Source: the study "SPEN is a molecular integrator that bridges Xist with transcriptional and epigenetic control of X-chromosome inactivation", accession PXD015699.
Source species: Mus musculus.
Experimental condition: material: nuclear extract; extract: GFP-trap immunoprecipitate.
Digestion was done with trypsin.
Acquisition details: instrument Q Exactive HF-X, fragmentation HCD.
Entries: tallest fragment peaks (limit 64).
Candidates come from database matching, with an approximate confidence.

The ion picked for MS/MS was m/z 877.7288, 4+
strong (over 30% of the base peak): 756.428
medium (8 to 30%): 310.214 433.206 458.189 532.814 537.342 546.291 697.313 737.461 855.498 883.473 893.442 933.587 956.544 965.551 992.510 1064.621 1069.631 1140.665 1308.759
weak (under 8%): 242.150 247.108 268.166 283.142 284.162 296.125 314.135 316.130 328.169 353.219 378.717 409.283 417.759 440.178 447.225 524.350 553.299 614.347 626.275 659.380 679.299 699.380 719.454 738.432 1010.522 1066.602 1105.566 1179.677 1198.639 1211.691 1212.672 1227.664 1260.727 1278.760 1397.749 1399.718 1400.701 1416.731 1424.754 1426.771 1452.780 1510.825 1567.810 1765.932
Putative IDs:
1. TIPLVVQSLPMVYTSLPTDGSPAAITVPLIGGDGK	good, 90%
PTMs: none
Calculated mass: 3506.8946 Da
Precursor mass error: -2.4 ppm
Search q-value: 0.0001
Order not fixed by the main ion series: T1-V5, V6-M11, Y13-L16, P17-S21, G31-K35
What each peak is: 296.125 -> internal PTD-18; 310.214 -> internal PLV; 314.135 -> internal PTD; 328.169 -> internal PMV; 353.219 -> internal PAAI; 378.717 -> y8^2; 409.283 -> internal PLVV; 433.206 -> y5; 458.189 -> internal PTDGS; 524.350 -> b5; 537.342 -> internal PLVVQ; 546.291 -> y6; 553.299 -> internal PLIGGD; 659.380 -> y7; 756.428 -> y8; 855.498 -> y9; 883.473 -> y19^2; 933.587 -> b9-18; 956.544 -> y10; 1069.631 -> y11; 1140.665 -> y12; 1179.677 -> b11; 1211.691 -> y13; 1260.727 -> b12-18; 1278.760 -> b12; 1308.759 -> y14; 1765.932 -> y19